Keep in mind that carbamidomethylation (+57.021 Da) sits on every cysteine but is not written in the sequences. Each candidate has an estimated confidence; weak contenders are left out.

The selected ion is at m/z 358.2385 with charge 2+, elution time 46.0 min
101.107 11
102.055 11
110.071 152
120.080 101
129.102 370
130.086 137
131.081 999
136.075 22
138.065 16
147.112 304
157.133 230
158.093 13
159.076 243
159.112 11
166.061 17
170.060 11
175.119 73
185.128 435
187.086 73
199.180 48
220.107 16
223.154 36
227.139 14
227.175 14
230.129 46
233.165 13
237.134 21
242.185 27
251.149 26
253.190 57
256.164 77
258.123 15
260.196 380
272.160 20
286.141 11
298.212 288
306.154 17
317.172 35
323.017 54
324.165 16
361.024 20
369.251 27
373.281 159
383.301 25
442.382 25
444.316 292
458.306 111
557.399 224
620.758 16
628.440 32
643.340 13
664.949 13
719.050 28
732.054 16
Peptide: SALALLK
Est. probability: 98%
Modifications: none
Matched intensity: 79%
Neutral mass: 714.462 Da
Residues the ladder does not order: none
Fragment annotation:
y1	147.112
y2	260.196
y3	373.281
y4	444.316
y5	557.399
y6	628.440
b2	159.076
b3	272.160
y1-H2O	129.102
y1-NH3	130.086
y2-H2O	242.185
a2	131.081
int. AL-CO	157.133
int. AL	185.128
int. LL-CO	199.180
int. LL	227.175
int. ALA	256.164
int. LAL	298.212
int. ALAL	369.251
imm. K	101.107

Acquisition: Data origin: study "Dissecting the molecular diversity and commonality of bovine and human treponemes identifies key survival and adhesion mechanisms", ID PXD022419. The sample: material: cell pellet. Digestion of the proteins employed trypsin. Data acquired on Q Exactive.